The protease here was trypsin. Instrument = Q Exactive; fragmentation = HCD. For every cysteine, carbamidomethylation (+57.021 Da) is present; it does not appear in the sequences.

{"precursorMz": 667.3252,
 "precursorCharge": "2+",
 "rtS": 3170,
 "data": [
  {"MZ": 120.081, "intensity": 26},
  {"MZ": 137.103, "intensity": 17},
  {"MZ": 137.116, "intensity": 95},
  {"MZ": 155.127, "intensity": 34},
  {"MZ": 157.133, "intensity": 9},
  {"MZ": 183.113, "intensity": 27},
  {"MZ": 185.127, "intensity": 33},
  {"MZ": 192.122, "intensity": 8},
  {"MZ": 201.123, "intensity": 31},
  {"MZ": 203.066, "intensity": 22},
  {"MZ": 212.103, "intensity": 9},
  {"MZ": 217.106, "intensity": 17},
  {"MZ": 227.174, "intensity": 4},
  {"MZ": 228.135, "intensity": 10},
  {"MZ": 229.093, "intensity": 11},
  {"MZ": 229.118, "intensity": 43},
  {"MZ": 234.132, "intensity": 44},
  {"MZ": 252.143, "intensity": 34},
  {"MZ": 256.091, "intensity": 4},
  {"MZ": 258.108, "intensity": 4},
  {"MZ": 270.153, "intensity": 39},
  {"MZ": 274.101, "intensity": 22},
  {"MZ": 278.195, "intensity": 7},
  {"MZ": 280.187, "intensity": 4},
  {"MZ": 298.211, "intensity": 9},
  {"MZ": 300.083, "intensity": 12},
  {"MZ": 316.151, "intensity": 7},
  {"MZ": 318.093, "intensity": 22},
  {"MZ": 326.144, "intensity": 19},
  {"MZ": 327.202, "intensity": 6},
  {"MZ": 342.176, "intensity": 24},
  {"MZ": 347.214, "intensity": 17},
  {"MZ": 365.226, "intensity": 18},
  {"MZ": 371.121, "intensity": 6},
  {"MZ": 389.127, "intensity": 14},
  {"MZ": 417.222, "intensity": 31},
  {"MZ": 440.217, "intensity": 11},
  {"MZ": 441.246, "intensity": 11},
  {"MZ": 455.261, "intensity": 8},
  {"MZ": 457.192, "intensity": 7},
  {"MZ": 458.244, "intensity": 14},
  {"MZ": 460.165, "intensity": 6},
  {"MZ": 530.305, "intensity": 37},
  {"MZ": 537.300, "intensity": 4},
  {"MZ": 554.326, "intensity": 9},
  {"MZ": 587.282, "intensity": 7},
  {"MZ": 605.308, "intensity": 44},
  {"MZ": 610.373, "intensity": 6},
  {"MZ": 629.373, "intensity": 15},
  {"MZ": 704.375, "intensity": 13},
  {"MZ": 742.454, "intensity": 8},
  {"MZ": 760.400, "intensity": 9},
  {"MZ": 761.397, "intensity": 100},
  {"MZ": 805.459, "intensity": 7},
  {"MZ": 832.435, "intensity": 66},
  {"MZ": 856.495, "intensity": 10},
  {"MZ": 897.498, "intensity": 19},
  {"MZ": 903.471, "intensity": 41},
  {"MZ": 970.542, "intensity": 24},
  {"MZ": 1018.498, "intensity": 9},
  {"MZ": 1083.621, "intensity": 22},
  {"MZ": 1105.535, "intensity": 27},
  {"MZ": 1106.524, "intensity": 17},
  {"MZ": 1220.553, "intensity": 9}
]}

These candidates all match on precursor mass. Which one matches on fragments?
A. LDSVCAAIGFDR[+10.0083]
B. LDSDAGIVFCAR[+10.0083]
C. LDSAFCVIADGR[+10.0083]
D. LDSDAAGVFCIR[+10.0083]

LDSDAAGVFCIR[+10.0083], choice D. b and y ions that find a matching peak: 6 for A, 8 for B, 6 for C and 13 for D.

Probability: 99%
Annotated peaks: immonium F at 120.081, y1+ at 185.127, a2+ at 201.123, int. AGV at 228.135, b2+ at 229.118, int. SDA-H2O at 256.091, int. DAA at 258.108, int. SDA at 274.101, y2+ at 298.211, int. DSD-H2O at 300.083, b3+ at 316.151, int. DSD at 318.093, int. DSDA at 389.127, y3+ at 458.244, y4+ at 605.308, y5+ at 704.375, y6+ at 761.397, y7+ at 832.435, y8+ at 903.471, y9+ at 1018.498, y10+ at 1105.535, y11+ at 1220.553